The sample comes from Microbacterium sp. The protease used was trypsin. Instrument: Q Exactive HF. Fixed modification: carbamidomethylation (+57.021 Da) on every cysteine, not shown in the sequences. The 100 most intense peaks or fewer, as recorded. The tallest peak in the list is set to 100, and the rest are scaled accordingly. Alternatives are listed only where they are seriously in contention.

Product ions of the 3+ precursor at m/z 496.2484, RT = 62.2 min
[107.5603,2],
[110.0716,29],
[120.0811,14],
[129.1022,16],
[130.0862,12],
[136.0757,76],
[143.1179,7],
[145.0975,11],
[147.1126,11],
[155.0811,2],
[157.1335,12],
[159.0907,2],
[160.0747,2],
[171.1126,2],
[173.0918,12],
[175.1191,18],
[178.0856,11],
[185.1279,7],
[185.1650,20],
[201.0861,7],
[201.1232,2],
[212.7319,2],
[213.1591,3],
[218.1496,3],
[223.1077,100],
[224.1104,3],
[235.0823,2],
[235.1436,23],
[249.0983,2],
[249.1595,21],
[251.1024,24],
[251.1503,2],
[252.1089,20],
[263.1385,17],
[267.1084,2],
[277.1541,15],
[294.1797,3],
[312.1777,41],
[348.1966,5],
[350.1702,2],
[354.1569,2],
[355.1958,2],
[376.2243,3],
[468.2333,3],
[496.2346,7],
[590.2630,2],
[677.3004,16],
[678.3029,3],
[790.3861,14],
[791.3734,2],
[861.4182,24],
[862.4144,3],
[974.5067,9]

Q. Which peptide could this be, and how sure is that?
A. SYVYLALSYDHR
Est. probability: 99%

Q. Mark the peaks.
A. Imm-H (110.0716) | Imm-Y (136.0757) | LA-CO internal (157.1335) | y_1 (175.1191) | LA internal (185.1279) | LS internal (201.1232) | a_2 (223.1077) | a_2 isotope (224.1104) | YV-CO internal (235.1436) | YL-CO internal (249.1595) | b_2 (251.1024) | YV internal (263.1385) | YL internal (277.1541) | y_2 (312.1777) | b_3 (350.1702) | VYL internal (376.2243) | y_4 (590.2630) | y_5 (677.3004) | y_5 isotope (678.3029) | y_6 (790.3861) | y_7 (861.4182) | y_7 isotope (862.4144) | y_8 (974.5067)

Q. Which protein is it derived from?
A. Dihydrolipoamide acetyltransferase component of pyruvate dehydrogenase complex (MTE01_15340, A0A4Y3QKW4, Microbacterium testaceum), residues 536 to 547; it is shared, with other genes numbering 5.

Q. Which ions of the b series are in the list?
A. b2 and b3.

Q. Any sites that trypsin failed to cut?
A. There are none.